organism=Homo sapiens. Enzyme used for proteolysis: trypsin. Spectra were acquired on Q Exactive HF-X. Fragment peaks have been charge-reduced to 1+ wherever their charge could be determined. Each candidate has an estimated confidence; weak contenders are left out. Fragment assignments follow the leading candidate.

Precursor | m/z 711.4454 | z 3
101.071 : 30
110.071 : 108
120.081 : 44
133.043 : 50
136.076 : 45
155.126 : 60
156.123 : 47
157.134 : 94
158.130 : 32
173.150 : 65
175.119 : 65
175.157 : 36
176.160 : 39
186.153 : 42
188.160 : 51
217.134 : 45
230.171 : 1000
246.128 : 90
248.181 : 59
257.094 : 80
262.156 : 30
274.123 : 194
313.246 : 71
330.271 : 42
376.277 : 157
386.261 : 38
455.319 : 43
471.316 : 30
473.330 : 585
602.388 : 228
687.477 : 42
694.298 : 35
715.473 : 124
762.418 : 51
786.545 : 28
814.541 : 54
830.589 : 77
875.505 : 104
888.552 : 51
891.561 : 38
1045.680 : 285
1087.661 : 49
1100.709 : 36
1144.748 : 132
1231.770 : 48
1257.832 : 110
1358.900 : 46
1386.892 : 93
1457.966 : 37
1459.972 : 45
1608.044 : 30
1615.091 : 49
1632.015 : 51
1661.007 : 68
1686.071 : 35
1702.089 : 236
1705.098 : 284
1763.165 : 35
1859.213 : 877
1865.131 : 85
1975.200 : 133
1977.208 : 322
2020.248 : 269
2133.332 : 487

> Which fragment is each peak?
y1+	376.277
y2+	473.330
y3+	830.589
y5+	1045.680
y6+	1144.748
y7+	1257.832
y8+	1615.091
y10+	1859.213
b2+	274.123
b5+	875.505
b7+	1087.661
y2-H2O+	455.319
y4-NH3++	471.316
a2+	246.128
int. PFK[TMT6plex]	602.388
int. PFK[TMT6plex]L	715.473
int. C[Carbamidomethyl]PFK[TMT6plex]	762.418
int. PFK[TMT6plex]LV	814.541
imm(Q)	101.071
imm(F)	120.081
imm(C(cam))	133.043
whole tag	230.171

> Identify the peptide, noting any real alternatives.
LC[Carbamidomethyl]PFK[TMT6plex]LVSQK[TMT6plex]PK[TMT6plex]
Probability: 99%

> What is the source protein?
Glucosidase 2 subunit beta (PRKCSH, P14314), residues 427 to 438.

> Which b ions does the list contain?
b2, b5 and b7.